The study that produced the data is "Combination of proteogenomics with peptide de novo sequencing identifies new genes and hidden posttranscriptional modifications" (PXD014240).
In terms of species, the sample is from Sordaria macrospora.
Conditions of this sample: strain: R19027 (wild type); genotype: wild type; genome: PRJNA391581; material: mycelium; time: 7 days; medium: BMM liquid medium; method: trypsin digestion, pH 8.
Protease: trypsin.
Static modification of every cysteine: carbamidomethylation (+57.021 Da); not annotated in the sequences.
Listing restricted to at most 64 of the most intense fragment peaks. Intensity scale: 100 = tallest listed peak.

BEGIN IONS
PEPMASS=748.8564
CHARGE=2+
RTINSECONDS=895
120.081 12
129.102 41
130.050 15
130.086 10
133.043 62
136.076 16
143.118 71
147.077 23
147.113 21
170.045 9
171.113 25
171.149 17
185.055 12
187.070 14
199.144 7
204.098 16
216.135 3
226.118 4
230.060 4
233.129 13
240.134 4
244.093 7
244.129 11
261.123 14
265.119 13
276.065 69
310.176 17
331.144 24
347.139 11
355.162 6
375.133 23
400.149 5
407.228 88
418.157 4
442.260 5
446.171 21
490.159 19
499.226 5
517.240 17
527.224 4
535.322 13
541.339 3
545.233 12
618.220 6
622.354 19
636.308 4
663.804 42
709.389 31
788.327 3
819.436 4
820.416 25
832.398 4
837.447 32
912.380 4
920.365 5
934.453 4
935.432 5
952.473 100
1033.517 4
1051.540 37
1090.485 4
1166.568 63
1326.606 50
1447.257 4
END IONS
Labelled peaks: 129.10 y1-H2O, 130.09 y1-NH3, 133.04 imm(C(cam)), 136.08 imm(Y), 143.12 a2, 147.11 y1, 171.11 b2, 216.14 int(SK), 233.13 int(PY-CO), 244.09 int(DQ), 261.12 int(PY), 276.07 int(CD), 310.18 y2, 331.14 b3, 375.13 int(CDV), 407.23 y3, 418.16 int(DQSS), 446.17 b4, 490.16 int(CDVD), 527.22 b5-H2O, 535.32 y4, 545.23 b5, 622.35 y5, 663.80 y11^2+, 709.39 y6, 788.33 b7, 819.44 y7-H2O, 820.42 y7-NH3, 837.45 y7, 934.45 y8-H2O, 952.47 y8, 1051.54 y9, 1090.49 b10, 1166.57 y10, 1326.61 y11
First choice: GICDVDQSSKPYK (confidence 99%)
Calculated mass: 1495.6977 Da; Intensity explained: 80%; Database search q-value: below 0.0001; From protein: Pru domain-containing protein (SMACR_05728, A0A8S8ZEJ6); Protein positions: 12-24; Organism: Sordaria macrospora; Observed mass: 1495.698 Da